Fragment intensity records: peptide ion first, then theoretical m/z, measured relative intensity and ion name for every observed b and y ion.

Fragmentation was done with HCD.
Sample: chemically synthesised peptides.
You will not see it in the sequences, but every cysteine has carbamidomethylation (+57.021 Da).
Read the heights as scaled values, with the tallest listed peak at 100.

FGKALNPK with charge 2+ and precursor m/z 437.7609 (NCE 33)
147.113 28 y1
205.097 11 b2
244.166 88 y2
333.192 8 b3
335.716 21 y6^2
358.208 25 y3
364.227 41 y7^2
404.229 18 b4
471.293 23 y4
517.313 10 b5
542.330 100 y5
631.356 14 b6
670.425 22 y6
727.446 50 y7

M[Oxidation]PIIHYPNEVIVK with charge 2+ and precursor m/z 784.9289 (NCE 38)
147.113 100 y1
245.095 55 b2
246.181 69 y2
358.180 99 b3
359.265 27 y3
458.334 7 y4
471.264 20 b4
491.744 28 b8^2
556.266 63 b9^2
608.323 31 b5
662.342 5 b11^2
771.386 43 b6
798.472 68 y7
961.535 22 y8
982.482 8 b8
1098.594 22 y9
1111.524 39 b9
1210.593 22 b10

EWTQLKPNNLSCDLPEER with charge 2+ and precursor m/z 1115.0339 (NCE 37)
175.119 24 y1
304.162 26 y2
316.129 26 b2
417.177 13 b3
530.257 34 y4
545.235 10 b4
643.341 93 y5
658.320 4 b5
758.368 6 y6
786.378 3 y13^2
918.399 6 y7
1005.431 15 y8
1118.515 9 y9
1232.558 5 y10
1346.600 4 y11
1443.653 100 y12
1571.748 17 y13
1684.832 4 y14

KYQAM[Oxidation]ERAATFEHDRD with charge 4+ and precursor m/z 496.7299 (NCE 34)
134.045 18 y1
271.620 87 y4^2
290.146 40 y2
292.166 11 b2
336.141 13 y5^2
405.173 69 y3
406.527 5 y10^3
409.675 15 y6^2
420.224 4 b3
449.541 2 y11^3
460.199 11 y7^2
462.224 2 b7^2
491.261 15 b4
495.717 5 y8^2
497.742 20 b8^2
498.553 4 y12^3
522.232 29 y13^3
527.249 4 b13^3
531.236 5 y9^2
533.261 13 b9^2
542.232 100 y4
564.918 27 y14^3
565.591 16 b14^3
583.785 33 b10^2
609.286 5 y10^2
619.272 55 y15^3
657.319 15 b11^2
671.274 33 y5
673.808 7 y11^2
721.840 9 b12^2
747.326 16 y12^2
782.844 65 y13^2
818.343 11 y6
846.873 16 y14^2
847.883 7 b14^2
919.390 4 y7

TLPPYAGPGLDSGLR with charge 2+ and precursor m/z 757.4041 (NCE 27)
215.139 2 b2
432.257 2 y4
601.812 3 y12^2
650.338 100 y13^2
814.442 1 y8
871.463 2 y9
942.500 1 y10
1202.616 3 y12
1299.669 2 y13

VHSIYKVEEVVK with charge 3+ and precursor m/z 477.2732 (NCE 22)
147.113 8 y1
173.128 2 y3^2
237.135 35 b2
246.181 2 y2
324.167 3 b3
345.250 2 y3
351.705 7 y6^2
364.708 2 b6^2
414.242 5 b7^2
415.753 2 y7^2
437.251 3 b4
474.292 3 y4
478.764 2 b8^2
497.284 6 y8^2
543.285 3 b9^2
553.826 4 y9^2
592.819 11 b10^2
597.342 100 y10^2
600.314 7 b5
603.335 10 y5
642.353 6 b11^2
665.872 14 y11^2
702.403 10 y6
728.409 3 b6
830.498 2 y7
993.562 2 y8

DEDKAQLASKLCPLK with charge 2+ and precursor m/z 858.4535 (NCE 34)
147.113 27 y1
245.077 33 b2
260.197 18 y2
357.250 100 y3
360.104 22 b3
488.199 18 b4
517.280 52 y4
559.236 57 b5
579.339 1 y10^2
614.858 7 y11^2
630.364 23 y5
678.905 28 y12^2
680.332 4 b12^2
687.294 25 b6
728.859 3 b13^2
736.419 16 y13^2
758.459 16 y6
785.401 6 b14^2
800.378 16 b7
800.940 9 y14^2
845.491 34 y7
871.416 8 b8
916.528 61 y8
958.448 5 b9
1029.613 38 y9
1086.543 4 b10
1157.671 27 y10
1199.627 5 b11
1228.708 35 y11
1359.657 6 b12

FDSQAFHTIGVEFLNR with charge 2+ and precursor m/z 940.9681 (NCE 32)
175.119 22 y1
263.103 21 b2
289.162 8 y2
350.135 8 b3
402.246 8 y3
478.193 8 b4
549.230 26 b5
549.314 25 y4
593.322 21 y10^2
666.857 7 y11^2
678.357 21 y5
696.299 10 b6
702.375 9 y12^2
766.404 3 y13^2
777.425 13 y6
809.920 44 y14^2
833.358 26 b7
834.447 88 y7
867.434 4 y15^2
934.405 22 b8
947.531 66 y8
1047.489 7 b9
1048.579 100 y9
1104.511 4 b10
1185.637 86 y10
1203.579 5 b11
1332.706 46 y11
1403.743 20 y12
1479.690 4 b13
1531.802 2 y13
1592.774 2 b14

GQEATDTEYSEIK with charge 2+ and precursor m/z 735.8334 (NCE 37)
147.113 21 y1
186.087 100 b2
260.197 30 y2
315.130 30 b3
389.239 8 y3
476.271 39 y4
639.335 32 y5
768.377 15 y6
869.425 24 y7
984.452 18 y8
1085.500 34 y9
1156.537 23 y10
1285.579 12 y11

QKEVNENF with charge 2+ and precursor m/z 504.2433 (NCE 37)
166.086 100 y1
257.161 11 b2
280.129 12 y2
386.203 32 b3
485.272 15 b4
599.315 10 b5
728.357 8 b6